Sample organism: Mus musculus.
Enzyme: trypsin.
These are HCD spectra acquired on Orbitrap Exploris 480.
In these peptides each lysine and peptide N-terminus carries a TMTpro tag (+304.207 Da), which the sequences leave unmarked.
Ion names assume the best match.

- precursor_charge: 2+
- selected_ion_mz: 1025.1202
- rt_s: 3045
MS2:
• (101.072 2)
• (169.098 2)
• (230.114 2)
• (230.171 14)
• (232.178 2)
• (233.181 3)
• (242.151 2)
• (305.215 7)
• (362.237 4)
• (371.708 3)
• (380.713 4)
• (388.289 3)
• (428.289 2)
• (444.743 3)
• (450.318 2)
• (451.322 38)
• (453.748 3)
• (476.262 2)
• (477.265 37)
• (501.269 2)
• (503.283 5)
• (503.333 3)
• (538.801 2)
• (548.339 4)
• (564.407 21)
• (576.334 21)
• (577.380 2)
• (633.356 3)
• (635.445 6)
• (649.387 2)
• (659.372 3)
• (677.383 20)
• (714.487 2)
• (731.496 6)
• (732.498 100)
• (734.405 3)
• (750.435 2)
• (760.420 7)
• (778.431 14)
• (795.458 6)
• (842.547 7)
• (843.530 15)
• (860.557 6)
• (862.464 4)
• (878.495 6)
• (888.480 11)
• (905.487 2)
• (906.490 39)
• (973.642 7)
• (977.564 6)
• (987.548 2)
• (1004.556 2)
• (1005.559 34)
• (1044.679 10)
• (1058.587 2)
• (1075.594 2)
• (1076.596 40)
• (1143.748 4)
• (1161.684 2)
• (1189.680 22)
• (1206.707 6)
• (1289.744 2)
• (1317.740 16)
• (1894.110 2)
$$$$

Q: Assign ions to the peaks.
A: immonium Q at 101.072 | int PA at 169.098 | int TQ at 230.114 | int LQ at 242.151 | tag ion at 305.215 | b1+ at 362.237 | y1+ at 451.322 | b2+ at 477.265 | a3+ at 548.339 | y2+ at 564.407 | b3+ at 576.334 | y3+ at 635.445 | a4+ at 649.387 | b4-H2O+ at 659.372 | b4+ at 677.383 | y4-H2O+ at 714.487 | y4+ at 732.498 | a5+ at 750.435 | b5-H2O+ at 760.420 | b5+ at 778.431 | y5-NH3+ at 843.530 | y5+ at 860.557 | a6+ at 878.495 | b6-H2O+ at 888.480 | b6+ at 906.490 | y6+ at 973.642 | a7+ at 977.564 | b7-H2O+ at 987.548 | b7+ at 1005.559 | y7+ at 1044.679 | b8-H2O+ at 1058.587 | b8+ at 1076.596 | y8+ at 1143.748 | a9+ at 1161.684 | b9+ at 1189.680 | a10+ at 1289.744 | b10+ at 1317.740

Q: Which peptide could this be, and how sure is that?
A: {"GDVTTQVALQPALK": 0.99}